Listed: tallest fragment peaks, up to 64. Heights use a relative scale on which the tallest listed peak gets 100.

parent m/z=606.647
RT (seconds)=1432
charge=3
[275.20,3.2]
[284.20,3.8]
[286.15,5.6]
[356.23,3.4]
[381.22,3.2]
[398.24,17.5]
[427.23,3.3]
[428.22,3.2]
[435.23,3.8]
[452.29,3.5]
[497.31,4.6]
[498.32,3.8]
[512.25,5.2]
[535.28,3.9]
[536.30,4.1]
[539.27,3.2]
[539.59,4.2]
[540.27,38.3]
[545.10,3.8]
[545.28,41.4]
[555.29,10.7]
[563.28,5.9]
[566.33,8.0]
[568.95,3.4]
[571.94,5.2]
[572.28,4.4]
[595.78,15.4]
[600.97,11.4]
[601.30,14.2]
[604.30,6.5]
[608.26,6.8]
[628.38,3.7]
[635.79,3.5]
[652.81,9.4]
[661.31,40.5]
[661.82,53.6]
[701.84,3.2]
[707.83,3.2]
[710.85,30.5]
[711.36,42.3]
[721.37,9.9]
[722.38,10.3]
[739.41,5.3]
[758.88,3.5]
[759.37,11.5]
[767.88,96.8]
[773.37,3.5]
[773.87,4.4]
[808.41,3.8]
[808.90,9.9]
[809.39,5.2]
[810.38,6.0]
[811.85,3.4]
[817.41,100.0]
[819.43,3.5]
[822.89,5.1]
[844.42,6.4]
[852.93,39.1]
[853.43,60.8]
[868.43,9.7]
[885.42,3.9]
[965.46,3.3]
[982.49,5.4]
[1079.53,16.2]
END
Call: LAVNVNQPNFSTEEKK
ID confidence: very strong
Chemical formula: C79H128N22O27; Calculated monoisotopic mass: 1816.9319 Da; Intensity explained: 85%; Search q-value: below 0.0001; Neutral mass: 1816.919 Da; Order not fixed by the main ion series: S11-E14
Peaks accounted for: {"275.20": "y2", "721.37": "y6", "868.43": "y7", "982.49": "y8", "1079.53": "y9", "540.27": "y9(2+)", "604.30": "y10(2+)", "661.31": "y11(2+)", "710.85": "y12(2+)", "767.88": "y13(2+)", "512.25": "y13(3+)", "817.41": "y14(2+)", "545.28": "y14(3+)", "852.93": "y15(2+)", "568.95": "y15(3+)", "284.20": "b3", "398.24": "b4", "497.31": "b5", "739.41": "b7", "965.46": "y8-17", "595.78": "y10-17(2+)", "652.81": "y11-17(2+)", "701.84": "y12-18(2+)", "758.88": "y13-18(2+)", "759.37": "y13-17(2+)", "808.41": "y14-18(2+)", "808.90": "y14-17(2+)", "844.42": "y15-17(2+)", "381.22": "b4-17", "722.38": "b7-17", "819.43": "b8-17", "600.97": "prec-17(3+)", "601.30": "prec-17(3+) iso1", "661.82": "y11(2+) iso1", "711.36": "y12(2+) iso1", "853.43": "y15(2+) iso1"}

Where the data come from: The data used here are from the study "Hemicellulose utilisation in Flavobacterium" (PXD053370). The sample was prepared from Flavobacterium sp. F52. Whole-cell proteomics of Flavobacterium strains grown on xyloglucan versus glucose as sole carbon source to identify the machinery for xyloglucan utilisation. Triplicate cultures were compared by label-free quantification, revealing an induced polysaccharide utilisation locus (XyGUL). Sample details: strain: DSM2064 (UW101); material: whole cells; medium: minimal A medium with xyloglucan. Proteins were cut into peptides with trypsin. Acquisition was done on Orbitrap Fusion.